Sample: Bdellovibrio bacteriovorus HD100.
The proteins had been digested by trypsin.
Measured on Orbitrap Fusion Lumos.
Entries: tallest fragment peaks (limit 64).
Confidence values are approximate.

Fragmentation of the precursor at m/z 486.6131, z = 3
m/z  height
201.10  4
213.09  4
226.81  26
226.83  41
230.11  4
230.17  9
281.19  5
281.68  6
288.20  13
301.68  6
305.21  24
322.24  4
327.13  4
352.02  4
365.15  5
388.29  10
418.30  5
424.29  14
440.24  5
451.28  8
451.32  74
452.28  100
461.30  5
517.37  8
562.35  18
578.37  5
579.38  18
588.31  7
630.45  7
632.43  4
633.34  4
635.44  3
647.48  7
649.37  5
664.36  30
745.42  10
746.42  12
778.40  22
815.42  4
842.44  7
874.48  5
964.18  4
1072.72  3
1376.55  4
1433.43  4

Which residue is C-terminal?
The residue is lysine (K).

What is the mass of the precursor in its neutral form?
1456.817 Da = 3 × (m/z − 1.00728).

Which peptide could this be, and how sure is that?
(tmtpro)-FPDNTQK(tmtpro)
Match probability: 98%
Close rivals: n/a

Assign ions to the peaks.
b1 452.28
y1 451.32
b3 664.36
whole tag 305.21
b4 778.40
y2-17 562.35
y2 579.38
a1 424.29
y2-17^2+ 281.68
internal PD 213.09
internal PDN 327.13
internal TQ 230.11

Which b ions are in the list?
b1, b3 and b4.

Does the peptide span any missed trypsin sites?
There are none.